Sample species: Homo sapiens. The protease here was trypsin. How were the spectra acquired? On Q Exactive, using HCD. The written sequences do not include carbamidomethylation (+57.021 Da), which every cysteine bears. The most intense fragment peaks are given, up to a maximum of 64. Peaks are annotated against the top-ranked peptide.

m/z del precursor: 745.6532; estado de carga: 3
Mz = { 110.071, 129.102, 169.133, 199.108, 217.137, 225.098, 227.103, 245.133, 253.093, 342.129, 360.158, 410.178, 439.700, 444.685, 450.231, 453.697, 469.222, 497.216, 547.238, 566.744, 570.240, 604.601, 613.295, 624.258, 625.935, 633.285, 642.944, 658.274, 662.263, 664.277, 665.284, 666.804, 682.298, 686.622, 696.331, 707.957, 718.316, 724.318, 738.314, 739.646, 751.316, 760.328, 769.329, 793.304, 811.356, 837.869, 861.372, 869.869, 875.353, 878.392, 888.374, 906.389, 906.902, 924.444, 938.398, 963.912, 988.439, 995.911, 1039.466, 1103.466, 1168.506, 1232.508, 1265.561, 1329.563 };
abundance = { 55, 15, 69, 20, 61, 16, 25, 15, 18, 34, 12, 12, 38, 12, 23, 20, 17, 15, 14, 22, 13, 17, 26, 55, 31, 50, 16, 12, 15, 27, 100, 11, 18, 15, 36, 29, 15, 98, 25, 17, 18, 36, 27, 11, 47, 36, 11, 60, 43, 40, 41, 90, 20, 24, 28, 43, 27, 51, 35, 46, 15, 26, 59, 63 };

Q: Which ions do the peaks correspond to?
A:
450.231,y4
613.295,y5
760.328,y6
875.353,y7
988.439,y8
1103.466,y9
1232.508,y10
1329.563,y11
665.284,y11²⁺
869.869,y15²⁺
938.398,y16²⁺
625.935,y16³⁺
995.911,y17²⁺
664.277,y17³⁺
707.957,y18³⁺
245.133,b2
360.158,b3
497.216,b4
682.298,b6
769.329,b7
906.389,b8
453.697,b8²⁺
566.744,b10²⁺
624.258,b11²⁺
738.314,b13²⁺
696.331,y6-CH4SO
811.356,y7-CH4SO
924.444,y8-CH4SO
1039.466,y9-CH4SO
1168.506,y10-CH4SO
1265.561,y11-CH4SO
633.285,y11-CH4SO²⁺
837.869,y15-CH4SO²⁺
963.912,y17-CH4SO²⁺
751.316,b7-H2O
888.374,b8-H2O
217.137,a2
469.222,a4
878.392,a8
724.318,precursor-CH4SO³⁺
739.646,precursor-H2O³⁺
199.108,int PE-CO
225.098,int SH
227.103,int PE
253.093,int DH
342.129,int PED
410.178,int HGQS
570.240,int PEDID
110.071,imm H

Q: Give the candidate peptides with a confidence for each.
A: LMDHGQSHPEDIDM[Oxidation]YSTRS (almost certain)